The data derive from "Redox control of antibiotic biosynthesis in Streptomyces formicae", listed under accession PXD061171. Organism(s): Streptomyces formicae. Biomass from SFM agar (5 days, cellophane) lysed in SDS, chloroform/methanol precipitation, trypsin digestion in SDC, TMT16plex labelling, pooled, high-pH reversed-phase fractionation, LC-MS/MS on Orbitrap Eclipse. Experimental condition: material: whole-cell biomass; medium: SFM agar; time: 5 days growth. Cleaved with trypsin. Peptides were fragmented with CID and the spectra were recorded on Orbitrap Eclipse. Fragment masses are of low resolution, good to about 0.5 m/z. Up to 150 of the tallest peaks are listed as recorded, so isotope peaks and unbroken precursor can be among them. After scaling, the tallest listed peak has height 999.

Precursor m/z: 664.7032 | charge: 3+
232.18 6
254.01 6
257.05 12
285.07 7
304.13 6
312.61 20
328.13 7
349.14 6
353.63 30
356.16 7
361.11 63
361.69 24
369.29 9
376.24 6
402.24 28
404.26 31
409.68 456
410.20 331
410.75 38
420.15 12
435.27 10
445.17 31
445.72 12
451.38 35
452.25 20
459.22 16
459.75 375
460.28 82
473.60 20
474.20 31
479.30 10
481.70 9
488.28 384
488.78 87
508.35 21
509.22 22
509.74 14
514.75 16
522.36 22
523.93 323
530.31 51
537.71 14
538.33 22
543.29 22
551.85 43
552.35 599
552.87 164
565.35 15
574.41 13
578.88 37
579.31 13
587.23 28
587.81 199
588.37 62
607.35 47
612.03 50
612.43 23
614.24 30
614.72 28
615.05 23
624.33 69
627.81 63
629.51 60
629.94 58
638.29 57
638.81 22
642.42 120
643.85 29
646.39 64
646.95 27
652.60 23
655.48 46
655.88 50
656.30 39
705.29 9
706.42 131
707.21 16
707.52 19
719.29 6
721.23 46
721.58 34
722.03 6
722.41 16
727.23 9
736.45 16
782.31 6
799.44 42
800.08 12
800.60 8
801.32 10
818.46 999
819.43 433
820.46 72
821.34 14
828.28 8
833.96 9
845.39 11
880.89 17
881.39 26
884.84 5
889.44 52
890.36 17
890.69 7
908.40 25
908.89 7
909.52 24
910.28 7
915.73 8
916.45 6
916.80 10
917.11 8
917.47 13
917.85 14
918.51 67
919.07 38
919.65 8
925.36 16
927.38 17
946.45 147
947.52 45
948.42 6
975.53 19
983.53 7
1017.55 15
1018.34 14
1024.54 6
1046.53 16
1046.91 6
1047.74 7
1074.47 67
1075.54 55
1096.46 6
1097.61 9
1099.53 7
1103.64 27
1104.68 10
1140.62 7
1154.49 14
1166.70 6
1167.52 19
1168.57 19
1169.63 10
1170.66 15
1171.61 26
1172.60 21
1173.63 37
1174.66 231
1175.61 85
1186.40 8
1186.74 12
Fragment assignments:
m/z 409.68: y8^2
m/z 445.17: y9^2
m/z 459.75: b7^2
m/z 488.28: b8^2
m/z 508.35: a3
m/z 523.93: b9^2
m/z 552.35: b10^2
m/z 587.81: b11^2 or y13^2
m/z 607.35: b4
m/z 624.33: y6
m/z 643.85: y14^2
m/z 706.42: b5
m/z 818.46: y8
m/z 889.44: y9
m/z 890.36: y9 M+1
m/z 918.51: b7
m/z 946.45: y10
m/z 1074.47: y12
m/z 1075.54: y12 M+1
m/z 1103.64: b10
m/z 1104.68: b10 M+1
m/z 1173.63: y13
m/z 1174.66: b11
m/z 1175.61: b11 M+1
Candidates:
#1 [+304.2071]-SSGAVLVGAGAPPPGTHGR, probability 0.99
Formula: C80[13C]7H143N25[15N]2O26
Monoisotopic mass: 1991.0873 Da
Share of listed intensity explained: 55%
Order not shown by the fragments: S1-A4, P14-R19